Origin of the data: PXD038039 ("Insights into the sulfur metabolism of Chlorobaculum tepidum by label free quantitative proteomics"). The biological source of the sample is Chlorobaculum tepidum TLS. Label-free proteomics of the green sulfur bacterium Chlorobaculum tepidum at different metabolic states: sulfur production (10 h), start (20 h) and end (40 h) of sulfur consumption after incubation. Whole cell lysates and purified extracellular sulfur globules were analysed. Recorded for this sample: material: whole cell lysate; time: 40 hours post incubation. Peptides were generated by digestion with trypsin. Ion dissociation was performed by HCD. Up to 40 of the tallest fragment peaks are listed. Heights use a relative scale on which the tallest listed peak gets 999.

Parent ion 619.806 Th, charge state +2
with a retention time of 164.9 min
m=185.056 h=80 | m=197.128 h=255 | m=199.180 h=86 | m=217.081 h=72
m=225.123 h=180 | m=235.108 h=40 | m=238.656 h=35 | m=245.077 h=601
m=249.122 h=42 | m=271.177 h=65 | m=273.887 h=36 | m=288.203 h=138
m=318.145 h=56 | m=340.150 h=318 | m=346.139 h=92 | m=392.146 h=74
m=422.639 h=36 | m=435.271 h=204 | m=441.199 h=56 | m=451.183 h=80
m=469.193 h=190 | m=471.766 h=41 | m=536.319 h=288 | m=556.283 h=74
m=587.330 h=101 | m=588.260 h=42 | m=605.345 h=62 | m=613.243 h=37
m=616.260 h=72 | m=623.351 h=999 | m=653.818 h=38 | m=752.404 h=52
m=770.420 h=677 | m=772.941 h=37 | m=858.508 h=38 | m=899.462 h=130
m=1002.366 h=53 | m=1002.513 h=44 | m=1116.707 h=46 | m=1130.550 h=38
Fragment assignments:
  288.20 y2
  435.27 y3
  536.32 y4
  623.35 y5
  770.42 y6
  899.46 y7
  225.12 b2
  340.15 b3
  469.19 b4
  616.26 b5
  271.18 y2-NH3
  605.35 y5-H2O
  752.40 y6-H2O
  451.18 b4-H2O
  197.13 a2
  441.20 a4
  217.08 DE-CO internal
  235.11 FS internal
  245.08 DE internal
  249.12 TF internal
  392.15 DEF internal
Proposed peptide: [Gln->pyro-Glu]-QLDEFSTFIR (0.99)
Elemental formula: C57H83N13O18 | Monoisotopic mass: 1237.5979 Da | Explained intensity: 82% | Bond coverage: 7 of 9 | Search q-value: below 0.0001 | Source protein: site-specific DNA-methyltransferase (adenine-specific) (CT1160, Q8KD94) | Organism: Chlorobaculum tepidum | Observed mass: 1237.597 Da | Stretches of unproven order: Q1-L2, I9-R10